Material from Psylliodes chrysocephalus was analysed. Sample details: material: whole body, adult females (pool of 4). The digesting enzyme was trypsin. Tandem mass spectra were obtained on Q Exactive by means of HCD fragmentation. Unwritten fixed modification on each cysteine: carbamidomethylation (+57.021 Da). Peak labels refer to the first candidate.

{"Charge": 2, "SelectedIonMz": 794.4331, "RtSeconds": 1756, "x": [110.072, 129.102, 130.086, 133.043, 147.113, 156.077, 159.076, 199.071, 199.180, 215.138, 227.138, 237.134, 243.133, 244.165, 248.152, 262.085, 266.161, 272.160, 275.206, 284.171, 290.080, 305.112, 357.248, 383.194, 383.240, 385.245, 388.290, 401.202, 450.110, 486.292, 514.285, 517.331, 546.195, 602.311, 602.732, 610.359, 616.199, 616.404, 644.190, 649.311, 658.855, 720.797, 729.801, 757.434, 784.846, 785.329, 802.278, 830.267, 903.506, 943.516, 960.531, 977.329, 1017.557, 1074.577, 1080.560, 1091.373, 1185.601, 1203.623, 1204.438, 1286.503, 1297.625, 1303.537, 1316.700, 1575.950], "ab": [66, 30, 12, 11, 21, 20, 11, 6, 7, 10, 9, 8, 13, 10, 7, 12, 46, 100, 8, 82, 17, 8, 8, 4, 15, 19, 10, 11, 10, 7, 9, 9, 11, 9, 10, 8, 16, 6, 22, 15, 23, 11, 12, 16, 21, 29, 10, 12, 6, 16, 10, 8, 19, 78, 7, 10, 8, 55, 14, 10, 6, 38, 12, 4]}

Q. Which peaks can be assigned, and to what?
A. {"y1-H2O": 129.102, "y1-NH3": 130.086, "y1": 147.113, "b2": 159.076, "a3": 244.165, "b3": 272.160, "y2": 275.206, "a4": 357.248, "b4": 385.245, "y3": 388.290, "a5": 486.292, "b5": 514.285, "y4": 517.331, "y12^2+": 602.311, "y5": 616.404, "y13^2+": 658.855, "y8": 903.506, "y9-NH3": 943.516, "y9": 960.531, "y10": 1017.557, "y11": 1074.577, "y12-H2O": 1185.601, "y12": 1203.623, "y13": 1316.700}

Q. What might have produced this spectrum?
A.
1. TGLLEGGGSAEVELKK 99%